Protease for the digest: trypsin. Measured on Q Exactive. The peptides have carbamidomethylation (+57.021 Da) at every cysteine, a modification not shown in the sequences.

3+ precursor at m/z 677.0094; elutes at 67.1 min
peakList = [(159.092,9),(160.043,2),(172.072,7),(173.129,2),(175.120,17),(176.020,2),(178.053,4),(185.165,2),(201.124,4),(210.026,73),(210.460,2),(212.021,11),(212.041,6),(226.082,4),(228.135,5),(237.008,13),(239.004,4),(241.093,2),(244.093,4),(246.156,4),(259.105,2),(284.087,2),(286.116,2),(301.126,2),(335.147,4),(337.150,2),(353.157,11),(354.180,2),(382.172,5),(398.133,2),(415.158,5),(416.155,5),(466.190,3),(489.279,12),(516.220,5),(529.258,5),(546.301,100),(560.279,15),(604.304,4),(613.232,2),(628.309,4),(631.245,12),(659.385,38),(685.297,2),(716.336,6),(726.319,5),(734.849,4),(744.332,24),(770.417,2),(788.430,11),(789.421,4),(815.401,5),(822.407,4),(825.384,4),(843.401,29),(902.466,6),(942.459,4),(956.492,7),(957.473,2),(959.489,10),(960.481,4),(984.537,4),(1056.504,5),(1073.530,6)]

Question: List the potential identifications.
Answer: SQHYDLVLNGNEIGGGSIR
Confidence: 99%

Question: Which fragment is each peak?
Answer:
m/z 172.07: internal NG
m/z 173.13: internal SI-CO
m/z 175.12: y1
m/z 201.12: internal SI
m/z 226.08: internal NE-H2O
m/z 228.14: internal LN
m/z 244.09: internal NE
m/z 259.11: internal GGGS
m/z 286.12: internal NGN
m/z 335.15: b3-H2O
m/z 353.16: b3
m/z 415.16: internal NGNE
m/z 416.16: internal HYD
m/z 489.28: y5
m/z 516.22: b4
m/z 546.30: y6
m/z 613.23: b5-H2O
m/z 631.25: b5
m/z 659.39: y7
m/z 716.34: a6
m/z 726.32: b6-H2O
m/z 744.33: b6
m/z 770.42: y8-H2O
m/z 788.43: y8
m/z 815.40: a7
m/z 825.38: b7-H2O
m/z 843.40: b7
m/z 902.47: y9
m/z 942.46: y10-NH3
m/z 956.49: b8
m/z 959.49: y10
m/z 1056.50: y11-NH3
m/z 1073.53: y11

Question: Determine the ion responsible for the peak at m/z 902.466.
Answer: The signal at m/z 902.466 is annotated y9: the last 9 residues (NEIGGGSIR), charge 1+.

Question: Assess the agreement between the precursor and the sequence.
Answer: The error is +1.9 ppm relative to the theoretical m/z of 677.0081.

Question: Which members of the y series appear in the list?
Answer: y1, y5, y6, y7, y8, y9, y10 and y11.

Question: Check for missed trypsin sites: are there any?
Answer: No missed cleavages.